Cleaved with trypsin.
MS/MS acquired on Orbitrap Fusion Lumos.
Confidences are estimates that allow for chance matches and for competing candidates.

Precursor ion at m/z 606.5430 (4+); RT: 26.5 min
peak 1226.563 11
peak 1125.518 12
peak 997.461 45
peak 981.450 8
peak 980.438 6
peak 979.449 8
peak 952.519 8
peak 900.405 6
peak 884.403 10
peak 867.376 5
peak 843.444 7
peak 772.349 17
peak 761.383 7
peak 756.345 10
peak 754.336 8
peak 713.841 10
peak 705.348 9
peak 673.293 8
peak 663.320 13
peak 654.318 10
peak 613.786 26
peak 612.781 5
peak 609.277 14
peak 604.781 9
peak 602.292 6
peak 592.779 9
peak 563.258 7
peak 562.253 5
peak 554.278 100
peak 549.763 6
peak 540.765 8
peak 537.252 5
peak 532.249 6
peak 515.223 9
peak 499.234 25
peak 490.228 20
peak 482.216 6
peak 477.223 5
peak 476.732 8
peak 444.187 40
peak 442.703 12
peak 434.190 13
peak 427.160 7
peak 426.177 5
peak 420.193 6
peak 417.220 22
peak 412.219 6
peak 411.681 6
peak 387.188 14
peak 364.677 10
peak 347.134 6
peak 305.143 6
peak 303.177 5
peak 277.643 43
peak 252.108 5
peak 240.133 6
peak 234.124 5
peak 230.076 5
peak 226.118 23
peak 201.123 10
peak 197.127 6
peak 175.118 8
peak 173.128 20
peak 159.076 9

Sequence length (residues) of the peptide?
A total of 20 residues.

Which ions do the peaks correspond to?
175.12 (y1), 303.18 (y2), 417.22 (y3), 554.28 (y4), 277.64 (y4^2+), 772.35 (y5), 900.41 (y6), 997.46 (y7), 499.23 (y7^2+), 1125.52 (y9), 563.26 (y9^2+), 1226.56 (y10), 613.79 (y10^2+), 663.32 (y11^2+), 713.84 (y12^2+), 230.08 (b2), 609.28 (b5), 305.14 (b5^2+), 756.35 (b6), 884.40 (b7), 442.70 (b7^2+), 549.76 (b9^2+), 537.25 (y4-NH3), 980.44 (y7-NH3), 604.78 (y10-H2O^2+), 654.32 (y11-H2O^2+), 761.38 (y13-H2O^2+), 477.22 (b4-H2O), 867.38 (b7-NH3), 434.19 (b7-NH3^2+), 540.77 (b9-H2O^2+), 705.35 (b13-NH3^2+), 602.29 (prec-NH3^4+), 159.08 (TG internal), 173.13 (TV-CO internal), 201.12 (TV internal), 226.12 (PQ internal), 252.11 (HN internal), 347.13 (QW[+31.9898] internal), 444.19 (PQW[+31.9898] internal), 515.22 (APQW[+31.9898] internal)

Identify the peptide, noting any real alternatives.
* NDKHNFQLTVTGAPQW[+31.9898]HNQR (fairly confident, 90%)

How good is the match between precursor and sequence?
The deviation from the calculated m/z of 606.5454 is -4.0 ppm.

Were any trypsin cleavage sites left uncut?
n = 1; after K3.

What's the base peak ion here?
The annotation at m/z 554.278 is y4, which stands for the last 4 residues (HNQR), charge 1+.

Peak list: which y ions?
y1, y2, y3, y4, y5, y6, y7, y9, y10, y11 and y12.